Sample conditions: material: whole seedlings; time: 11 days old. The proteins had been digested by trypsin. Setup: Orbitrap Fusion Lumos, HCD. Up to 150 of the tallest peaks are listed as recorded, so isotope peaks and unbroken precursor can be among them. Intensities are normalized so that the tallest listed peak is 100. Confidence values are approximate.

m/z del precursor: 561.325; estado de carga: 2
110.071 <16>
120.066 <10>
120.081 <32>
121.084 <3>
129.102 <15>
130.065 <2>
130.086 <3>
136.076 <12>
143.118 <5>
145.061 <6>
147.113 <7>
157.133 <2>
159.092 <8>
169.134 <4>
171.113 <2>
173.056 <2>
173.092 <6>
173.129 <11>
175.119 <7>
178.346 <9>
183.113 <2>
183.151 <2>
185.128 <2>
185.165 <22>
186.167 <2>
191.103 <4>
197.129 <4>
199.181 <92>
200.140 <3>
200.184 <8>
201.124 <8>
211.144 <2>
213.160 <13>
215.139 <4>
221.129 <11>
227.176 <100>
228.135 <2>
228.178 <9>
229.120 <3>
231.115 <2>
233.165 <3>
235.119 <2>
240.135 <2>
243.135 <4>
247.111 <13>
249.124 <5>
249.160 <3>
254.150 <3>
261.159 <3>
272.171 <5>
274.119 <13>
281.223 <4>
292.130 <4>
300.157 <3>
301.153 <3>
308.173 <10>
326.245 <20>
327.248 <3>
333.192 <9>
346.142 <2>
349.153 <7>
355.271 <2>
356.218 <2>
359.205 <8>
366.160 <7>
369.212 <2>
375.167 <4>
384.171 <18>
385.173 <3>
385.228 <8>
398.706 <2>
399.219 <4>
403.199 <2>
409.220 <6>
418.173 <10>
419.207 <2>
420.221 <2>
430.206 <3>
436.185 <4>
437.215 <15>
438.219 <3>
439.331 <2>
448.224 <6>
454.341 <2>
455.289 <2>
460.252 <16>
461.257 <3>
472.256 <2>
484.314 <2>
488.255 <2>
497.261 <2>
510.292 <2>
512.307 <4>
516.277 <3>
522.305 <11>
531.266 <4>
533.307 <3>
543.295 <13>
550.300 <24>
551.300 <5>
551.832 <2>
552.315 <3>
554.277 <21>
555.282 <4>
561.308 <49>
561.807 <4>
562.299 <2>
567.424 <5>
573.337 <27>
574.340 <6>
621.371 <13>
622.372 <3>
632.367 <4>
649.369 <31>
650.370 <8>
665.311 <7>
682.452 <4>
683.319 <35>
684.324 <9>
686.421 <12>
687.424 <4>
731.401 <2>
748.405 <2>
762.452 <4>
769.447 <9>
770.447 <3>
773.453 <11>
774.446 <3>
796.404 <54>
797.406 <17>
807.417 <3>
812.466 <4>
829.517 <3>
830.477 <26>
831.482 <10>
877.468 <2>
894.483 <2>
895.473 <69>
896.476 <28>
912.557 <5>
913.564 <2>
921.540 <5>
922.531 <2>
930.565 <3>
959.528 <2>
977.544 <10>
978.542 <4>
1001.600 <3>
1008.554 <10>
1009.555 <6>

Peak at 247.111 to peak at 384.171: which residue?
Here the gap is 137.060, a match for histidine (H) with its residue mass of 137.059.

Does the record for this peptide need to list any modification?
No modification to report.

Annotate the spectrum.
y2+ +PM (247.111) | y3+ +H (384.171) | y5+ +GL (554.277) | y6+ +E (683.319) | y7+ +I (796.404) | y7++ (398.706) | y8+ +V (895.473) | y9+ +L (1008.554) | b2+ +IL (227.176) | b3+ +V (326.245) | b4+ +I (439.331) | y3-H2O+ (366.160) | y6-H2O+ (665.311) | y8-H2O+ (877.468) | a2+ (199.181) | precursor-H2O++ (552.315) | GL-CO internal (143.118) | GL internal (171.113) | LV-CO internal (185.165) | LV internal (213.160) | IE-CO internal (215.139) | HP internal (235.119) | IE internal (243.135) | IEG internal (300.157) | GLH internal (308.173) | EGLH internal (437.215) | LVIE internal (455.289) | H immonium (110.071) | LV-CO internal isotope (186.167) | a2+ isotope (200.184) | b2+ isotope (228.178) | b3+ isotope (327.248) | y3+ isotope (385.173) | EGLH internal isotope (438.219) | y5+ isotope (555.282) | y6+ isotope (684.324) | y7+ isotope (797.406) | y8+ isotope (896.476) | y9+ isotope (1009.555)

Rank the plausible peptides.
1. ILVIEGLHPM (0.99)

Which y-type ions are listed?
y2, y3, y5, y6, y7, y8 and y9.

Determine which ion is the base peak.
The ion b2+ gives the peak at m/z 227.176; it corresponds to the first 2 residues (IL), charge 1+.

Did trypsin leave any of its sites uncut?
It has none.